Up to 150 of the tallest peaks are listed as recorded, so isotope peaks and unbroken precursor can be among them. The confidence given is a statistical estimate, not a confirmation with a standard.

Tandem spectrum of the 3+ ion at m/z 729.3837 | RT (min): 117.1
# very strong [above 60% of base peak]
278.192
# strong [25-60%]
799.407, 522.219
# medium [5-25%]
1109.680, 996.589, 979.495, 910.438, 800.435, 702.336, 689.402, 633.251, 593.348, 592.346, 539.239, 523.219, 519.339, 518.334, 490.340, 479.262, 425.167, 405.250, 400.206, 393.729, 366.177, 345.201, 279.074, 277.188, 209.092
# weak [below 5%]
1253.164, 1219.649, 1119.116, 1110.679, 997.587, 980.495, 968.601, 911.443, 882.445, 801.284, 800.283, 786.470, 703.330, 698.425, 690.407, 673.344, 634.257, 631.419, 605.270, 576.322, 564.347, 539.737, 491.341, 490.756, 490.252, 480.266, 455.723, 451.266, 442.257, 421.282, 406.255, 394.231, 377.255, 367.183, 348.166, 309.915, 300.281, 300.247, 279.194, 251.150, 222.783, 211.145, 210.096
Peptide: DLHILPPPLIPT[Phospho]PPPDDPR[Label:13C(6)], probability 99%
Formula: C92[13C]6H155N24O30P | Theoretical neutral mass: 2185.1280 Da | Share of listed intensity explained: 78% | Backbone bonds with an ion: 10 of 18 | Protein match: Sorting nexin-15 (SNX15, Q9NRS6) | Residues: 137-155
Marked peaks: 278.192 -> y2 | 799.407 -> y7 | 400.206 -> y7++ | 539.239 -> y9++ | 366.177 -> b3 | 479.262 -> b4 | 592.346 -> b5 | 689.402 -> b6 | 345.201 -> b6++ | 393.729 -> b7++ | 442.257 -> b8++ | 996.589 -> b9 | 1109.680 -> b10 | 882.445 -> y8-H3PO4 | 979.495 -> y9-H3PO4 | 490.252 -> y9-H3PO4++ | 348.166 -> b3-H2O | 451.266 -> a4 | 564.347 -> a5 | 211.145 -> int LP | 251.150 -> int LH | 279.074 -> int PT[Phospho] | 405.250 -> int LPPP | 421.282 -> int ILPP | 425.167 -> int PPDD | 518.334 -> int PPPLI | 522.219 -> int PPPDD | 279.194 -> y2 isotope | 367.183 -> b3 isotope | 394.231 -> b7++ isotope | 406.255 -> int LPPP isotope | 480.266 -> b4 isotope | 490.756 -> y9-H3PO4++ isotope | 519.339 -> int PPPLI isotope | 523.219 -> int PPPDD isotope | 539.737 -> y9++ isotope | 593.348 -> b5 isotope | 690.407 -> b6 isotope | 980.495 -> y9-H3PO4 isotope | 997.587 -> b9 isotope | 1110.679 -> b10 isotope

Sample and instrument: Species: Homo sapiens. Peptides were generated by digestion with trypsin. Measured on Q Exactive HF-X (HCD).